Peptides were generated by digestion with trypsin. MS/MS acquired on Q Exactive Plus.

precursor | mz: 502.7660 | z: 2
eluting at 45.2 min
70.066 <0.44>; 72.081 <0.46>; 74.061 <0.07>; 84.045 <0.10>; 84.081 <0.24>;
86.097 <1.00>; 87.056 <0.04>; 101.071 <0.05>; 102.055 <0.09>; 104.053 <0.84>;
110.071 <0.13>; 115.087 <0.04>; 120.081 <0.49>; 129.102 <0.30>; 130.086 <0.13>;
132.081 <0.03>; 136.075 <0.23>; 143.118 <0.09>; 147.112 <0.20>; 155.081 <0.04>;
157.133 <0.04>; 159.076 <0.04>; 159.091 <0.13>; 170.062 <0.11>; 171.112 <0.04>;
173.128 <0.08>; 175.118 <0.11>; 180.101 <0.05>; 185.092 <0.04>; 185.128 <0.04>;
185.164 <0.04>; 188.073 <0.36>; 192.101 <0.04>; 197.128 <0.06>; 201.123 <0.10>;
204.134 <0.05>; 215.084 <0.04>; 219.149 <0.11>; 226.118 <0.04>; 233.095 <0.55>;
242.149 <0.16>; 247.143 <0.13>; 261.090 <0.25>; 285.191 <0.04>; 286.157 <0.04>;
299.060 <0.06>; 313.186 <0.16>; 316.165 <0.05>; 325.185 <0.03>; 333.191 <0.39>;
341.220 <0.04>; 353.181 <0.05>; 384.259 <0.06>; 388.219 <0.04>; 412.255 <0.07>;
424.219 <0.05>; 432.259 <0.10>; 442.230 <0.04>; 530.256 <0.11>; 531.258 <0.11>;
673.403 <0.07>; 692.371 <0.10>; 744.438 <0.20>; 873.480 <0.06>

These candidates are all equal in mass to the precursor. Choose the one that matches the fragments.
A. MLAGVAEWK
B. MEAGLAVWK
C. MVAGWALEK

It's B: MEAGLAVWK.

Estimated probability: 0.99
Matched peaks: y1 147.11, y2 333.19, y3 432.26, y6 673.40, y7 744.44, y8 873.48, b2 261.09, y1-H2O 129.10, y1-NH3 130.09, y2-NH3 316.17, a2 233.10, int(GL-CO) 143.12, int(LA-CO) 157.13, int(GL) 171.11, int(LA) 185.13, int(AGL) 242.15, int(AGLA) 313.19, int(GLAV) 341.22, immonium V 72.08, immonium E-H2O 84.05, immonium K-NH3 84.08, immonium L/I 86.10, immonium E 102.06, immonium M 104.05, immonium W 159.09